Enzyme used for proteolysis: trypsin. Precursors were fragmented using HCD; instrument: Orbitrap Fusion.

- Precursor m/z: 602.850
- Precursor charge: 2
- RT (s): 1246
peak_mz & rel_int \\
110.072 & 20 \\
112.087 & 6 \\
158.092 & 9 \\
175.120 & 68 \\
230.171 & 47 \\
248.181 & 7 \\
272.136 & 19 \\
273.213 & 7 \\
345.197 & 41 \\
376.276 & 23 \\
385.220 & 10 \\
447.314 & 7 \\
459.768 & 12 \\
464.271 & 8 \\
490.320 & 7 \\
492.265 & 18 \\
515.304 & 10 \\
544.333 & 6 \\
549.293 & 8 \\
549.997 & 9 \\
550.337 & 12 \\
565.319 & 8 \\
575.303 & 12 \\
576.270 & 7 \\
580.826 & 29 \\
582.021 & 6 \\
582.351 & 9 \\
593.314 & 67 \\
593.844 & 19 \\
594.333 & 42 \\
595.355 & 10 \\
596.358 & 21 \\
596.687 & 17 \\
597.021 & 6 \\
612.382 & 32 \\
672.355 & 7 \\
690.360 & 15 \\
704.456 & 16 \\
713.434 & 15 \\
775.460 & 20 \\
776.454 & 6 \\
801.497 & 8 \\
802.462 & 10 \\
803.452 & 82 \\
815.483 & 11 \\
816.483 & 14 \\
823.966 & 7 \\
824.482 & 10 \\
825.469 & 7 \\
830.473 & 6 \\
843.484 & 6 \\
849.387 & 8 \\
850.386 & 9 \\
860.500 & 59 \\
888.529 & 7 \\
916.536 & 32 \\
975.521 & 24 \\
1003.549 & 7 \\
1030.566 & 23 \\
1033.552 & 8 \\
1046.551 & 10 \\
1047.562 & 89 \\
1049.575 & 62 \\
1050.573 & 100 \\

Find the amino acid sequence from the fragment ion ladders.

The uncharged mass of the precursor at m/z 602.850 (2+) is 1203.685 Da.

From a start of water plus a proton (19.018), the y ions read from the C-terminal end:
y1 175.120: +156.102 = R
y? 612.382: +437.262 = a gap of unknown composition
y? 713.434: +101.052 = T
y? 860.500: +147.066 = F
Spacing between the final y ion and MH+: 344.19 = D with the terminal +229.16

b ions: N-terminus first, starting mass one proton (1.007):
b1 345.197: +344.190 = D with the terminal +229.16
b2 492.265: +147.068 = F
b3 593.314: +101.049 = T
b4 690.360: +97.046 = P
b5 803.452: +113.092 = L/I
b6 916.536: +113.084 = L/I
Between the last b ion and the whole peptide (MH+ - H2O): 270.15 = a gap that could be N + R

Given the precursor mass, the b ion at 916.536 and the y ion at 175.120 break bonds that are 114.04 apart: N

The peptide (tmt)-DFTPIINR is the match, with a theoretical mass of 1203.681 Da. The masses do not tell L from I, so that choice is not read from the ladders.

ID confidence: firm, 99%
Assigned peaks: 112.087 is Imm-R-NH3, 158.092 is y_1-NH3, 175.120 is y_1, 230.171 is cleaved tag, 272.136 is y_2-NH3, 345.197 is b_1, 385.220 is y_3-NH3, 464.271 is a_2, 492.265 is b_2, 565.319 is a_3, 575.303 is b_3-H2O, 593.314 is b_3, 593.844 is p-H2O(2+), 594.333 is p-NH3(2+), 595.355 is y_5-NH3, 612.382 is y_5, 672.355 is b_4-H2O, 690.360 is b_4, 713.434 is y_6, 775.460 is a_5, 803.452 is b_5, 860.500 is y_7, 916.536 is b_6